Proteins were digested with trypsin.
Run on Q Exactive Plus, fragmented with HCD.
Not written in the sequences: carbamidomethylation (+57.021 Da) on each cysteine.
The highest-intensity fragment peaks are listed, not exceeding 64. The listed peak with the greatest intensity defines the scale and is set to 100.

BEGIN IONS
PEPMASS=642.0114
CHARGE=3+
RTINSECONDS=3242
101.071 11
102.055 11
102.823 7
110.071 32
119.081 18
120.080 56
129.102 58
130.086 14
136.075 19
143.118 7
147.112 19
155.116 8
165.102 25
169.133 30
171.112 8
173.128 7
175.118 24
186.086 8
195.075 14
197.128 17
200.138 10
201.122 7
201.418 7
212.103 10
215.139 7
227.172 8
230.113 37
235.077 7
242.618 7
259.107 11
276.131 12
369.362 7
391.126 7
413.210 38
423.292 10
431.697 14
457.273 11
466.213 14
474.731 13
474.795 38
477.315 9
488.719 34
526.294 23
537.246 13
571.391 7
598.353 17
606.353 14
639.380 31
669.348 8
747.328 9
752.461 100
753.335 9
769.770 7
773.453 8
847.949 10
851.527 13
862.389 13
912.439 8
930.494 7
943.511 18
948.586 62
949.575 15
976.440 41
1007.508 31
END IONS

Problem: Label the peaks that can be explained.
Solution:
y1: 147.11
y3: 413.21
y4: 526.29
y5: 639.38
y6: 752.46
y7: 851.53
y8: 948.59
y8(2+): 474.80
y14(2+): 847.95
b2: 230.11
b4: 457.27
b7: 862.39
b7(2+): 431.70
b8: 976.44
b8(2+): 488.72
b9(2+): 537.25
y1-H2O: 129.10
y1-NH3: 130.09
b2-H2O: 212.10
b6-CH4SO: 669.35
b8-CH4SO: 912.44
int(PV-CO): 169.13
int(PV): 197.13
int(IL): 227.17
int(M[+15.9949]EN): 391.13
int(PVIL): 423.29
int(ILIH): 477.32
immonium Q: 101.07
immonium E: 102.06
immonium H: 110.07

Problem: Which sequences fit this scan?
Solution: TQKVEM[+15.9949]ENPVILIHEK (confidence 99%)

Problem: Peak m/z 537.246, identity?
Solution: The peak at m/z 537.246 is assigned to b9(2+), which represents the first 9 residues (TQKVEMENP), charge 2+.

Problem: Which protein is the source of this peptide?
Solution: Uncharacterized protein (AXG93_2619s1100, A0A176VMT4), residues 243 to 258 (shared; other genes: 1).

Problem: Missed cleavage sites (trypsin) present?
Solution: Number missed: 1, directly after K3.